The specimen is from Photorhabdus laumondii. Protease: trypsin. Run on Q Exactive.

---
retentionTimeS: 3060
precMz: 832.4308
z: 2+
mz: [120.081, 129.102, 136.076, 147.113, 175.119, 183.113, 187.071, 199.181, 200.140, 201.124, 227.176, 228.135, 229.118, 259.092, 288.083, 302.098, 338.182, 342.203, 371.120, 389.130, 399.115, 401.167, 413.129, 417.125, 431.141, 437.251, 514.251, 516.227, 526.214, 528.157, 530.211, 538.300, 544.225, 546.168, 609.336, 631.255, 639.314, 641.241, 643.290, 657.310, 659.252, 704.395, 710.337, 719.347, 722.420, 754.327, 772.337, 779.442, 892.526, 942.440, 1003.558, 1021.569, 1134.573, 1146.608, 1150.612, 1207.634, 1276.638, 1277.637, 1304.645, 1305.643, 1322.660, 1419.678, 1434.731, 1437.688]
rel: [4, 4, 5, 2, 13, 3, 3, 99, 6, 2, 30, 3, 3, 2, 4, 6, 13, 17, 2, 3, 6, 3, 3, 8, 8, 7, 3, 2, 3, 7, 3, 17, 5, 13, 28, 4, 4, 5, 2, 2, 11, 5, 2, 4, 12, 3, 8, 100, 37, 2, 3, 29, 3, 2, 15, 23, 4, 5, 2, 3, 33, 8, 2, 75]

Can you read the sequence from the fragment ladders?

A neutral mass of 1662.847 Da follows from the precursor at m/z 832.4308 with charge 2+.

Starting from water plus a proton (19.018), the y series reads from the C-terminus:
y1 175.119: +156.101 = R
y2 338.182: +163.063 = Y
y3 437.251: +99.069 = V
y4 538.300: +101.049 = T
y5 609.336: +71.036 = A
y6 722.420: +113.084 = L/I
y7 779.442: +57.022 = G
y8 892.526: +113.084 = L/I
y9 1021.569: +129.043 = E
y10 1150.612: +129.043 = E
y11 1207.634: +57.022 = G
y12 1322.660: +115.026 = possibly D
y13 1437.688: +115.028 = D
From: last y ion; to: whole peptide (MH+); difference: 226.17 = possibly L/I + L/I

Reading from the N-terminal end, the b series starts at a proton (1.007):
b2 227.176: +226.169 = possibly L/I + L/I
b3 342.203: +115.027 = D
b5 514.251: +172.048 = tentatively D + G, order unknown
b6 643.290: +129.039 = E
b7 772.337: +129.047 = E
b9 942.440: +170.103 = tentatively A + V, or G + L/I, order unknown

Reading, N- to C-terminus: {226.169}D{115.026}GEELGLATVYR (unresolved stretches are given as masses). Each L may be isoleucine.

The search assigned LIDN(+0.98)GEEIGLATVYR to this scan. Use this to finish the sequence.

226.169: LI, 226.168 by calculation
115.026: N(+0.98), 115.027 by calculation
Whole peptide: calculated 1662.846 Da, measured 1662.847.

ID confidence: confident, 99%
Interpreted peaks: 779.44 -> y7 | 199.18 -> a2 | 1437.69 -> y13 | 892.53 -> y8 | 1322.66 -> y12 | 227.18 -> b2 | 1021.57 -> y9 | 609.34 -> y5 | 1207.63 -> y11 | 538.30 -> y4 | 342.20 -> b3 | 1150.61 -> y10 | 338.18 -> y2 | 175.12 -> y1 | 722.42 -> y6 | 431.14 -> internal-N(+0.98)GEE | 772.34 -> b7 | 417.13 -> internal-DN(+0.98)GE | 1419.68 -> y13-H2O | 437.25 -> y3 | 302.10 -> internal-N(+0.98)GE | 136.08 -> Y immonium | 288.08 -> internal-DN(+0.98)G | 719.35 -> y13(2+) | 229.12 -> internal-ID | 183.11 -> internal-TV-H2O | 754.33 -> b7-H2O | 514.25 -> b5 | 1305.64 -> y12-NH3 | 187.07 -> internal-GE | 401.17 -> internal-IDN(+0.98)G | 1003.56 -> y9-H2O | 1304.65 -> y12-H2O | 259.09 -> internal-EE | 710.34 -> y13-H2O(2+) | 201.12 -> internal-TV | 942.44 -> b9 | 643.29 -> b6